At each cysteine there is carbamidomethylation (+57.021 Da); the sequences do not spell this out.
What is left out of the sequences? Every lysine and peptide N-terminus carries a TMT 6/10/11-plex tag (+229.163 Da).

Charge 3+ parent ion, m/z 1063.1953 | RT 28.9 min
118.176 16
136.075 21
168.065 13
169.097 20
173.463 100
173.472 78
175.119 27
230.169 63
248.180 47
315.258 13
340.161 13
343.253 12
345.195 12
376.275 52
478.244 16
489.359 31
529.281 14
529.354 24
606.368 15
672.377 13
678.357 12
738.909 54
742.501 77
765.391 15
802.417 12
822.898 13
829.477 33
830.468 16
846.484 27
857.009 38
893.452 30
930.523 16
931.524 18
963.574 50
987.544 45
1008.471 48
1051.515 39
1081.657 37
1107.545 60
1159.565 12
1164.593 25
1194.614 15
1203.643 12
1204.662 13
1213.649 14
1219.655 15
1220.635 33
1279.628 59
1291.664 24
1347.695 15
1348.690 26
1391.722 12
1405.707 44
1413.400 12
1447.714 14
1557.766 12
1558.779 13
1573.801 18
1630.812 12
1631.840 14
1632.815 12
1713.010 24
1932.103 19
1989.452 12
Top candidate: ISVWNTGPEAGTDGPAGGAIVN[+0.9840]QSSIATMR
P(correct): 95%
Modified residues: deamidation on N22
Molecular formula: C133[13C]4H220N37[15N]O47S
Monoisotopic mass: 3186.5818 Da
Mass error: -5.6 ppm
Backbone bonds with an ion: 19 of 29
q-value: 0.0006
From protein: Band 7 domain-containing protein (CTHT_0019930, G0S372)
Location: 507-536
Labelled peaks: y1 at 175.12 | y4 at 478.24 | y6 at 678.36 | y7 at 765.39 | y8 at 893.45 | y9 at 1008.47 | y10 at 1107.55 | y11 at 1220.64 | y12 at 1291.66 | y13 at 1348.69 | y14 at 1405.71 | y16 at 1573.80 | y17 at 1630.81 | b1 at 343.25 | b3 at 529.35 | b5 at 829.48 | b6 at 930.52 | b7 at 987.54 | b9 at 1213.65 | b13 at 1557.77 | a1 at 315.26 | whole tag at 230.17 | b6 isotope at 931.52 | b13 isotope at 1558.78

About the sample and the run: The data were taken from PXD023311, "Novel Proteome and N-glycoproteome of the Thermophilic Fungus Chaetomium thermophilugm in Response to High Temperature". The biological material was derived from Thermochaetoides thermophila. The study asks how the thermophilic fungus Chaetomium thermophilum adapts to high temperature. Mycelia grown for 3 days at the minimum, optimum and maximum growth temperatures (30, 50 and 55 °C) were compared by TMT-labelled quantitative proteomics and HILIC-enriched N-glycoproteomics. Sample details: strain: CGMCC 3.17990; material: mycelium; medium: CCM medium; time: 3 days growth; temperature: 30, 50 and 55 °C mixed in one TMT set; fraction: 2. Digestion of the proteins employed trypsin. The mass spectrometer used was Q Exactive Plus, with HCD as the fragmentation method.